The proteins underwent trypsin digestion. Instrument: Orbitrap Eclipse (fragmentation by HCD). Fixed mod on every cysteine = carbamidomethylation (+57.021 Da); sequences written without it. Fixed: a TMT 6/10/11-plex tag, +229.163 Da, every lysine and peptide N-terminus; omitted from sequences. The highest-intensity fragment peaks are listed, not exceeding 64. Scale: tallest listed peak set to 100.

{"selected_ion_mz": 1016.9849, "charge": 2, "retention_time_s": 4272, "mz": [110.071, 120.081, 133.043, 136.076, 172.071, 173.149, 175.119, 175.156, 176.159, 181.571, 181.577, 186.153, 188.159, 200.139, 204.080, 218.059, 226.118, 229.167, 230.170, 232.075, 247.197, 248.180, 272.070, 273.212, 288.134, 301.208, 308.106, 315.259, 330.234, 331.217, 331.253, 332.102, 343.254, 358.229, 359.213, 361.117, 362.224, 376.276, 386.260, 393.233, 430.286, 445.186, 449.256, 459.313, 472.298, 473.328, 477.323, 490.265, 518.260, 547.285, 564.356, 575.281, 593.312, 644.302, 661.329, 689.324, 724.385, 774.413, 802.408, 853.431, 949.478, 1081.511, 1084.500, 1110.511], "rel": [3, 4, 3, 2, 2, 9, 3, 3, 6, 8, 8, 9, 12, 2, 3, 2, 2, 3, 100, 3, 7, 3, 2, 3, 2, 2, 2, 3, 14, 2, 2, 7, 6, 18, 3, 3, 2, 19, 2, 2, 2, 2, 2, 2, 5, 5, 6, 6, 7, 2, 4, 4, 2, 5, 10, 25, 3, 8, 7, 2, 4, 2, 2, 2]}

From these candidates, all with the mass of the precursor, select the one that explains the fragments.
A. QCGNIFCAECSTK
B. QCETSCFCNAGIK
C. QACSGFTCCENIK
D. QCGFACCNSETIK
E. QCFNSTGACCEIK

Result: A, QCGNIFCAECSTK.

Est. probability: 99%
Annotated peaks: cleaved tag at 230.170; b4 at 689.324; y1 at 376.276; b1 at 358.229; a1 at 330.234; a4 at 661.329; a5 at 774.413; b2 at 518.260; b5 at 802.408; internal CGN at 332.102; a2 at 490.265; y2 at 477.323; F immonium at 120.081; b6 at 949.478; y3 at 564.356; b3 at 575.281; C(cam) immonium at 133.043; internal CAE at 361.117; y4 at 724.385; y2-H2O at 459.313; y5 at 853.431; y7 at 1084.500; internal CGNI at 445.186; a3 at 547.285